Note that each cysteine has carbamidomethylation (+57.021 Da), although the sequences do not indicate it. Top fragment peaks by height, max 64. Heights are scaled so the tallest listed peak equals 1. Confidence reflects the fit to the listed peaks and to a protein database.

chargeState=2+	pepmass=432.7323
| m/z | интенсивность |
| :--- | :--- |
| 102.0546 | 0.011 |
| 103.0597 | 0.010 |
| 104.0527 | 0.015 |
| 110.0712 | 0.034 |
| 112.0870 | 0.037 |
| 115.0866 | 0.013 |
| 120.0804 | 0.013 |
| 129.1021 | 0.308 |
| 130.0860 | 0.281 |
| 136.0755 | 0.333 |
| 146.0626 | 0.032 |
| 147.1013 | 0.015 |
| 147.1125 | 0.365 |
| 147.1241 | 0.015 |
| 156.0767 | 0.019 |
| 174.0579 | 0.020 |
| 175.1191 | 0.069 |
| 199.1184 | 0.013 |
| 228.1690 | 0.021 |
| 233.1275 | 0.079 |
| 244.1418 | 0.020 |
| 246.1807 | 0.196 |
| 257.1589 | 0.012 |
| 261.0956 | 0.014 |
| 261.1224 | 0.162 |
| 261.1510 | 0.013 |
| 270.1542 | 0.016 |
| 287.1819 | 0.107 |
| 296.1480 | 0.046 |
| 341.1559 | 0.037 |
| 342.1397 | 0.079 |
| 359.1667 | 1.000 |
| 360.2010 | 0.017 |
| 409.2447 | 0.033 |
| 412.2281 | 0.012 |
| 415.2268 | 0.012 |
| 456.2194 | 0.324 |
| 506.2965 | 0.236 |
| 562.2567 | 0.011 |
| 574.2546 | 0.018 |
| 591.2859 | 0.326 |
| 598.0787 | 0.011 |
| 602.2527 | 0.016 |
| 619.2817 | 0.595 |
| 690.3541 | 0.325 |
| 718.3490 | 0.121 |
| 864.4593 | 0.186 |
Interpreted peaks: {"359.1667": "b3", "619.2817": "b5", "147.1125": "y1", "136.0755": "imm. Y", "591.2859": "a5", "690.3541": "a6", "456.2194": "b4", "129.1021": "y1-H2O", "130.0860": "y1-NH3", "506.2965": "y4", "246.1807": "y2", "864.4593": "p", "261.1224": "PY internal", "718.3490": "b6", "233.1275": "PY-CO internal", "342.1397": "b3-NH3", "341.1559": "b3-H2O", "112.0870": "imm. R-NH3", "409.2447": "y3", "228.1690": "y2-H2O", "244.1418": "b2", "602.2527": "b5-NH3"}
ID: RSDPYVK
How sure: firm
Mods: none
Theoretical neutral mass: 863.4501 Da
Precursor error: -0.1 ppm
Backbone bonds with an ion: 5 of 6
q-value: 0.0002
Precursor neutral mass: 863.450 Da

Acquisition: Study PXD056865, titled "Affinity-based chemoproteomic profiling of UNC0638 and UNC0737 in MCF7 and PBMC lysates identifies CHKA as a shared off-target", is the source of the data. Sample origin: Homo sapiens. Sample details: strain: peripheral blood mononuclear cells; material: whole cell lysate; extract: affinity pull-down on immobilised UNC0965 (biotinylated UNC0638). Digestion was done with trypsin. Spectra were acquired on Q Exactive. Processing: isotope clusters collapsed and converted to charge 1; other peaks left as measured.